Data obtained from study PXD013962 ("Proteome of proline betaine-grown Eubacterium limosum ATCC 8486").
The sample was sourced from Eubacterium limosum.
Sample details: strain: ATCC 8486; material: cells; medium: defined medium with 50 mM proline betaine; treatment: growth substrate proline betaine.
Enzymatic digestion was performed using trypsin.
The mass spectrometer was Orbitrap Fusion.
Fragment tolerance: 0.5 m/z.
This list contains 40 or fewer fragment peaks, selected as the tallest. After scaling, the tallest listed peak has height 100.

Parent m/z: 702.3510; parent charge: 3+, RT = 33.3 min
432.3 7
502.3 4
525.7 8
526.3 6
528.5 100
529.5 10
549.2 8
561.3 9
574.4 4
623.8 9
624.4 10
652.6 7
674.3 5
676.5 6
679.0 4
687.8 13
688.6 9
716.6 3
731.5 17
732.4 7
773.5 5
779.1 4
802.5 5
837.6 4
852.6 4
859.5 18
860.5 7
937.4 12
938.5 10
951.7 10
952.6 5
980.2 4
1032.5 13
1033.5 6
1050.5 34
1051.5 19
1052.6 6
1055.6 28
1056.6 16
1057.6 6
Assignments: y4 (432.3); y5 +E (561.3); y7 +GL (731.5); y8 +A (802.5); y9 +G (859.5); y11 +PV (1055.6); y11 2+ (528.5); y16 2+ (779.1); y17 2+ +F (852.6); b5 (549.2); b9 (937.4); b10 +L (1050.5); b10 2+ (525.7); b11 2+ +P (574.4); b12 2+ +V (623.8); b13 2+ +G (652.6); b14 2+ +A (687.8); b15 2+ +G (716.6); b17 2+ +LE (837.6); b19 2+ +DL (951.7); b20 2+ +G (980.2); b10-H2O (1032.5); b14-H2O 2+ (679.0); y7 iso1 (732.4); y9 iso1 (860.5); b10 iso1 (1051.5); y11 iso1 (1056.6)
Ranking:
- TQTAFSEDGLPVGAGLEDLGK (0.99)
Elemental formula: C91H145N23O34
Monoisotopic mass: 2104.0324 Da
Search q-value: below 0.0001
Protein's organism: Eubacterium limosum
Residues the ladder does not order: T1-A4, S6-G9, D18-L19